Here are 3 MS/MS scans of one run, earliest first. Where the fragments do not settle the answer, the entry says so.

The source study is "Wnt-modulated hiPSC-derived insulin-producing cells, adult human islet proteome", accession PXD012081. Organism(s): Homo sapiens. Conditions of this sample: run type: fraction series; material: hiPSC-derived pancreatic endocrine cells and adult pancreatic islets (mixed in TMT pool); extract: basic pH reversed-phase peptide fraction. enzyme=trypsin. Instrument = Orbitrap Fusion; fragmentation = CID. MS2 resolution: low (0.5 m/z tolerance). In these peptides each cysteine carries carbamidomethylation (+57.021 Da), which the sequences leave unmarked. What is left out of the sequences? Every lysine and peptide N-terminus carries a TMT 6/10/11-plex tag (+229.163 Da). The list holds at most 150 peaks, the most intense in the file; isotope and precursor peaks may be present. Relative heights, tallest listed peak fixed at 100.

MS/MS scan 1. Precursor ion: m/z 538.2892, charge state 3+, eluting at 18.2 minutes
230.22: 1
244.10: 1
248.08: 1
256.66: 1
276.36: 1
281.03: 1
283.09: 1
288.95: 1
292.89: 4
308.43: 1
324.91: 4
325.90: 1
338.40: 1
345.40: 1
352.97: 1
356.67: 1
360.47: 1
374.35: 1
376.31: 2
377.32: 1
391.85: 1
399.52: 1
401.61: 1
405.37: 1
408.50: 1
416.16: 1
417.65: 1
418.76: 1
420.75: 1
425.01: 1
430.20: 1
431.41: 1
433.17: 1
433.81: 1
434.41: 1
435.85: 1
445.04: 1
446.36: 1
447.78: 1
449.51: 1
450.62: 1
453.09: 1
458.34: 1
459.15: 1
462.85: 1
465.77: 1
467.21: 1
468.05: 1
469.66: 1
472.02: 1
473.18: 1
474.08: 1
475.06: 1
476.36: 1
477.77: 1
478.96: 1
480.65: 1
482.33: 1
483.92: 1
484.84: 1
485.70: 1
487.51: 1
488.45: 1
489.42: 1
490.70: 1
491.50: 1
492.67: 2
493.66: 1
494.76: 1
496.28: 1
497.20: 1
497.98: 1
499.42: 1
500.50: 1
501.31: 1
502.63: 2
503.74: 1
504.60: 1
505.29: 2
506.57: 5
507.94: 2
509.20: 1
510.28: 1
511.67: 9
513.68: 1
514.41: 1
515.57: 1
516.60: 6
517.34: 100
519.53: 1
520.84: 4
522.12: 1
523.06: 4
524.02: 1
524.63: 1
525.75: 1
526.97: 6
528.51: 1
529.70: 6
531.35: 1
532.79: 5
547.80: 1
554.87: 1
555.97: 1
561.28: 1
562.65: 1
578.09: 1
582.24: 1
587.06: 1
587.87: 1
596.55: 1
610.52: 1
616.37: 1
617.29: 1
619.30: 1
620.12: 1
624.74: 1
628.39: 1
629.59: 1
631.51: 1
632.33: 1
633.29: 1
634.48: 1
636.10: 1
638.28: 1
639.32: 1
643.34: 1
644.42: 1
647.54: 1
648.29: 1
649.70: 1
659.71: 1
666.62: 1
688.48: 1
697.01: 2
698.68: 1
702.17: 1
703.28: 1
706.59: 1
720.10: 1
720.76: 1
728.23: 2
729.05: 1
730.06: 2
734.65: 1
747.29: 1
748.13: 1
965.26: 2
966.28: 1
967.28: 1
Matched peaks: b3(2+) +RM[+15.9949]D = 324.91
Best match: RM[+15.9949]DAFNQEK 90%

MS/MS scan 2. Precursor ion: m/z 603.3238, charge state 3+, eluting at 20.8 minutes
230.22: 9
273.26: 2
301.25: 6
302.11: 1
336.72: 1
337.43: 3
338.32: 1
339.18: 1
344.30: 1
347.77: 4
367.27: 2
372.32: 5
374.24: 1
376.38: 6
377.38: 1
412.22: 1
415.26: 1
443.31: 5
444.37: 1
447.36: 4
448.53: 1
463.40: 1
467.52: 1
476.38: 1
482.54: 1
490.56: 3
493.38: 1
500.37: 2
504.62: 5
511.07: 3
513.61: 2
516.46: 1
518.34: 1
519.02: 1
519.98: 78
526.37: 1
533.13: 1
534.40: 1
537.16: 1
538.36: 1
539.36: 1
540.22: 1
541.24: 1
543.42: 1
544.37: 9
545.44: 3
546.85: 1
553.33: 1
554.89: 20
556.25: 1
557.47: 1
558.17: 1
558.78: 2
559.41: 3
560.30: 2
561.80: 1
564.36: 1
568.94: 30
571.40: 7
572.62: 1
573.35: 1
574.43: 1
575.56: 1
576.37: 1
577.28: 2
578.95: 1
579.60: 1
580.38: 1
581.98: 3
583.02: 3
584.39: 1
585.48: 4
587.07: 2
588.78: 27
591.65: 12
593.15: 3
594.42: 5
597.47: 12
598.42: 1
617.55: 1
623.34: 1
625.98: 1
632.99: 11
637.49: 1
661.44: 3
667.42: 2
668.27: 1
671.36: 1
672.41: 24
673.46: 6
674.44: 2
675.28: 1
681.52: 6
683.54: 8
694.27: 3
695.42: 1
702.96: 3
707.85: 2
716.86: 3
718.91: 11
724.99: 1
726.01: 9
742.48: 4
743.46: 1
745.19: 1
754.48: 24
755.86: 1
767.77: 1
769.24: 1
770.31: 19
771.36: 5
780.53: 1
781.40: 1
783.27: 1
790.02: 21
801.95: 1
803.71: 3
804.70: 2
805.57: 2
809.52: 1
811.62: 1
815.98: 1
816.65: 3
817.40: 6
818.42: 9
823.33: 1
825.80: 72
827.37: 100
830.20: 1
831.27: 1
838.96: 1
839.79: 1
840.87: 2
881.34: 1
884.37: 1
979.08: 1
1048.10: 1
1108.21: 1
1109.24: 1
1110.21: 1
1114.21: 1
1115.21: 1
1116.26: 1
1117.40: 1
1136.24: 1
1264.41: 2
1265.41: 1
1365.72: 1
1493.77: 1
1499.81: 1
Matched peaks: y1 +K = 376.38; y7(2+) = 568.94; y8(2+) +Q = 632.99; b3 +NIS = 544.37; b4 +Q = 672.41; b8(2+) = 588.78; b10(2+) +EQ = 716.86; precursor-H2O(3+) = 597.47; y1+i = 377.38; b3+i = 545.44; b4+i = 673.46
Best match: NISQELNM[+15.9949]EQK 45% / other 55%

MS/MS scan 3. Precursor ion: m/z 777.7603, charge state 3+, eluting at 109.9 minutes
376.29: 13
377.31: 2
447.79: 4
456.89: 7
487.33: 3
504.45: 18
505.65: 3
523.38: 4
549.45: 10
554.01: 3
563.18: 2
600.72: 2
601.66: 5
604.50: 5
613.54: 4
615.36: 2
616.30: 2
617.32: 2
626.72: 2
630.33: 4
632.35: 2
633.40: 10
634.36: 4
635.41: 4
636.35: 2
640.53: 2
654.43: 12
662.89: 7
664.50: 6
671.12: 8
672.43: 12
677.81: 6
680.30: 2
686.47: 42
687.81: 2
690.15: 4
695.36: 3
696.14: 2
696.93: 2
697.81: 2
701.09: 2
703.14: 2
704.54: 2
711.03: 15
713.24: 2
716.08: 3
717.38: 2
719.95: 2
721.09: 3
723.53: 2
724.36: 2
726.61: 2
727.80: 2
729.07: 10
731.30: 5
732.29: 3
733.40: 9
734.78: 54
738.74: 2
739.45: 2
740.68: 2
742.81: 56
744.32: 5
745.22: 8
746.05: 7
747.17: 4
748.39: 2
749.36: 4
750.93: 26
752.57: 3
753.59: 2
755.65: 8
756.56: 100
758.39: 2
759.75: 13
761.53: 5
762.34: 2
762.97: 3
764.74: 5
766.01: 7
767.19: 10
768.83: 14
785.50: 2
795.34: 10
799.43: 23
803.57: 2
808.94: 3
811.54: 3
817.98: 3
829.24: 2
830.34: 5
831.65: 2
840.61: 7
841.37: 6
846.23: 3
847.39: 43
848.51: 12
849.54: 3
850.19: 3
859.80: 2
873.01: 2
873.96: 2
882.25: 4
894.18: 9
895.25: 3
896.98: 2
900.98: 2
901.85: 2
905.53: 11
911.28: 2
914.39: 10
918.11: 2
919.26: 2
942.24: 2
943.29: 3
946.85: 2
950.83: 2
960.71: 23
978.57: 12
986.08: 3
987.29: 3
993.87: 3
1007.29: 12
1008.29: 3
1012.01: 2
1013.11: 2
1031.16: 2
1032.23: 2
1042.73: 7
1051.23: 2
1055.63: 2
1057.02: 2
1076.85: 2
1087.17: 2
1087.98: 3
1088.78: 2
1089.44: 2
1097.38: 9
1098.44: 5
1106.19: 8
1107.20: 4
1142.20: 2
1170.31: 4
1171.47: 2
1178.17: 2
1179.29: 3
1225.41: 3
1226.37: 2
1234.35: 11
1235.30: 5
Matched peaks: y1 +K = 376.29; y2 +Q = 504.45; y3 +E = 633.40; y5 +IT = 847.39; y6 +L = 960.71; y7(2+) +H = 549.45; y11(2+) = 768.83; b4 = 680.30; b5 +D = 795.34; b10(2+) = 686.47; b11(2+) +L = 742.81; b12(2+) +I = 799.43; b14(2+) +TE = 914.39; b15(2+) +Q = 978.57; b14-H2O(2+) = 905.53; y4 or b11-NH3(2+) = 734.78; y1+i = 377.31; y2+i = 505.65; y3+i = 634.36; y5+i = 848.51
Best match: DSM[+15.9949]TDVIVQHLITEQK 99%